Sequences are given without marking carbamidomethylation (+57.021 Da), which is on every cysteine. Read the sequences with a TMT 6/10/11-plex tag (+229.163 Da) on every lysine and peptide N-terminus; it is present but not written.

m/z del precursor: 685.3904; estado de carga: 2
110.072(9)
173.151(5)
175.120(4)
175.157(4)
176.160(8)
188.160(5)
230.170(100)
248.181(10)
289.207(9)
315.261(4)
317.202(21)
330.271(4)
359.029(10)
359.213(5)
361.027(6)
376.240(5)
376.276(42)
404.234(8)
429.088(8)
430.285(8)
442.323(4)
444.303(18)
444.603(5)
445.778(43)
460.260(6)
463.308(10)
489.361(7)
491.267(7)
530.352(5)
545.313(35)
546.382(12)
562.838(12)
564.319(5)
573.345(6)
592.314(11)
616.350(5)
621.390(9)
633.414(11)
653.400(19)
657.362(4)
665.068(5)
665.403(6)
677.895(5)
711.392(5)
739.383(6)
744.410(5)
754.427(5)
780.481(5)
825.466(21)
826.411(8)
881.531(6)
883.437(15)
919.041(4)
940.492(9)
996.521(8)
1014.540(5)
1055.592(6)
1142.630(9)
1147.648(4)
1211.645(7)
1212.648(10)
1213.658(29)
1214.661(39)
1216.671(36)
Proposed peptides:
1. SLN[Deamidated]AGAYSK (confidence 99%)
Modifications: deamidation on N3
Formula: C55[13C]8H102N12[15N]2O19
Calculated monoisotopic mass: 1368.7655 Da
Intensity explained: 36%
Cleavages seen: 7 of 8
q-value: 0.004
Species: Rattus norvegicus
Neutral mass: 1368.766 Da
Assigned peaks:
230.17  whole tag
289.21  a1
317.20  b1
376.28  y1
404.23  y6-H2O²⁺
430.29  b2
463.31  y2
545.31  b3
616.35  b4
744.41  b6
754.43  y5
825.47  y6
940.49  y7

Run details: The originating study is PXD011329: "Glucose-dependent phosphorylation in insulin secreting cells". In terms of species, the sample is from Rattus norvegicus. Experimental condition: strain: INS-1E; material: cell lysate; medium: Krebs-Ringer bicarbonate HEPES buffer; multiplexed conditions: high glucose 16.7 mM and low glucose 2.5 mM at 5, 30 and 60 min. Digested with trypsin. Measured on LTQ Orbitrap Elite.